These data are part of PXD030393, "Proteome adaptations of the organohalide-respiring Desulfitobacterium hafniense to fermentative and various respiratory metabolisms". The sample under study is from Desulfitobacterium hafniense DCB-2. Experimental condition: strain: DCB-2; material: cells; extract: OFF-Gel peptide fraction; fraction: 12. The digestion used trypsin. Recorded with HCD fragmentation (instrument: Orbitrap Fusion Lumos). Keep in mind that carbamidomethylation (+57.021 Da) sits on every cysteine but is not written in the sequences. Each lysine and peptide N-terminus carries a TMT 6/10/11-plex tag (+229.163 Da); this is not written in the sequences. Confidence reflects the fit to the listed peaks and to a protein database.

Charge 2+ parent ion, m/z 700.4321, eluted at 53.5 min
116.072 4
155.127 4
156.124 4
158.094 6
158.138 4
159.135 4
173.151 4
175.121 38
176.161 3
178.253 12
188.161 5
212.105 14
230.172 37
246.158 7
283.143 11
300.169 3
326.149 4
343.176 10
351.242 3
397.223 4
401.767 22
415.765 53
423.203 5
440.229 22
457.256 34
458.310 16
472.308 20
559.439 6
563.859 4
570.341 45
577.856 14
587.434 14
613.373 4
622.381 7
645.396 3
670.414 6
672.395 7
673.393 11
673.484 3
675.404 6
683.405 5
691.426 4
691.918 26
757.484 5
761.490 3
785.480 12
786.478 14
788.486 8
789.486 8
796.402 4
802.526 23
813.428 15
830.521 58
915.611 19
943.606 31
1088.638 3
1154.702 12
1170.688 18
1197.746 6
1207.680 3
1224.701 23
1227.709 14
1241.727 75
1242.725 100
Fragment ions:
mz,ion
158.094,y1-NH3
175.121,y1
212.105,int PN
230.172,cleaved tag
246.158,y2
283.143,int PNA
343.176,y3-NH3
440.229,y4-NH3
457.256,y4
472.308,b4++
559.439,a1
570.341,y5
577.856,b6++
587.434,b1
613.373,b7++
673.484,a2
691.426,prec-H2O++
691.918,prec-NH3++
796.402,y7-NH3
802.526,a3
813.428,y7
830.521,b3
915.611,a4
943.606,b4
1154.702,b6
Possible sequences:
- KNEIPNAR	95%
Modifications: only the fixed ones
Elemental formula: C55[13C]8H108N16[15N]2O17
Calculated monoisotopic mass: 1398.8349 Da
Error: +10.5 ppm
Intensity explained: 49%
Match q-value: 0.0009
Organism: Desulfitobacterium hafniense
Measured neutral mass: 1398.850 Da